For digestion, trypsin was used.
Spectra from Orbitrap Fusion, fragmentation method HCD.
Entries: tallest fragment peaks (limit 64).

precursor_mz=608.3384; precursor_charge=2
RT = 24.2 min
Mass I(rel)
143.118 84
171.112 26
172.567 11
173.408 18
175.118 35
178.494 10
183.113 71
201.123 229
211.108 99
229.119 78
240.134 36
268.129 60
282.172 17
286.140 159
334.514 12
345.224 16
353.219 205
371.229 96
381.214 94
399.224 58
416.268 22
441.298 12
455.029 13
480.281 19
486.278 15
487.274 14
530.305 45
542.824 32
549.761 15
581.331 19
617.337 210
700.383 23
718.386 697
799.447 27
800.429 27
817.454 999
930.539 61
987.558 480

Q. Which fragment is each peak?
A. int GI-CO (143.118); int GI (171.112); y1 (175.118); a2 (201.123); b2-H2O (211.108); b2 (229.119); b3-H2O (268.129); b3 (286.140); y3 (345.224); a4 (371.229); b4-H2O (381.214); b4 (399.224); b5-H2O (480.281); y5 (530.305); b6-H2O (581.331); y6 (617.337); y7 (718.386); y8-H2O (799.447); y8 (817.454); y9 (930.539); y10 (987.558)

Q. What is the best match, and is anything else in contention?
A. EVGIVTSNAAVR [99%]

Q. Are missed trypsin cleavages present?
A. Missed sites: 0.

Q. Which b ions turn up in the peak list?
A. b2, b3 and b4.

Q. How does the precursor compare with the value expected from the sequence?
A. Theoretical m/z 608.3382; mass error +0.3 ppm.